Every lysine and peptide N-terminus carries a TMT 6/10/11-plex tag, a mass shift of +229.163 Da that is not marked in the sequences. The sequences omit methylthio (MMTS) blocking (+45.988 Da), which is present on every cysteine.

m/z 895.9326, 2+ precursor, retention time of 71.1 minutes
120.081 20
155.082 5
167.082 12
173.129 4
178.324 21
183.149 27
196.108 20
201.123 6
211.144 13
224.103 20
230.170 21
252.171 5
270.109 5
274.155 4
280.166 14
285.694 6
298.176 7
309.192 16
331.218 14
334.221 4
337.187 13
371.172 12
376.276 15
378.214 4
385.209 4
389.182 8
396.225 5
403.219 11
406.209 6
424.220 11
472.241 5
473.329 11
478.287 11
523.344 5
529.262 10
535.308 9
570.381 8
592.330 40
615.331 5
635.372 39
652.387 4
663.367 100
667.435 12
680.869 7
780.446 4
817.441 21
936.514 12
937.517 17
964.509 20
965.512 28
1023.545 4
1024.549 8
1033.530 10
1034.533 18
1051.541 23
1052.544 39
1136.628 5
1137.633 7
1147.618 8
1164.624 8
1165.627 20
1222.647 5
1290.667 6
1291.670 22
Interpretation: TFGGAPGFSLGS[+79.9663]PLSS, 0.98
PTMs: phosphorylation on S12
Share of listed intensity explained: 48%
Bonds covered: 10 of 15
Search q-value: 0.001
Protein's organism: Mus musculus
Neutral mass: 1789.851 Da
Peptide ends: one end was not made by the enzyme
Fragment annotation:
120.081 20 F immonium
155.082 5 none
167.082 12 none
173.129 4 none
178.324 21 none
183.149 27 none
196.108 20 none
201.123 6 none
211.144 13 none
224.103 20 none
230.170 21 cleaved tag
252.171 5 none
270.109 5 none
274.155 4 none
280.166 14 PLS-H2O internal
285.694 6 none
298.176 7 PLS internal
309.192 16 none
331.218 14 b1
334.221 4 none
337.187 13 none
371.172 12 none
376.276 15 none
378.214 4 none
385.209 4 y4-H2O
389.182 8 PGFS internal
396.225 5 none
403.219 11 y4
406.209 6 none
424.220 11 none
472.241 5 y5-H3PO4
473.329 11 none
478.287 11 b2
523.344 5 none
529.262 10 y6-H3PO4
535.308 9 b3
570.381 8 none
592.330 40 b4
615.331 5 none
635.372 39 a5
652.387 4 none
663.367 100 b5
667.435 12 none
680.869 7 none
780.446 4 none
817.441 21 b7
936.514 12 a8
937.517 17 none
964.509 20 b8
965.512 28 none
1023.545 4 a9
1024.549 8 none
1033.530 10 b9-H2O
1034.533 18 none
1051.541 23 b9
1052.544 39 none
1136.628 5 a10
1137.633 7 none
1147.618 8 none
1164.624 8 b10
1165.627 20 none
1222.647 5 none
1290.667 6 b12-H3PO4
1291.670 22 none

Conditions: The sample analysed here came from Mus musculus. The sample: strain: C57BL/6J; material: quadriceps muscle; extract: TiO2 phosphopeptide enrichment (acetyl-lysine flow-through); sex: male; mixed groups: young, aged, aged + Corylin, pooled reference. Enzyme: trypsin. Source instrument: Orbitrap Fusion Lumos.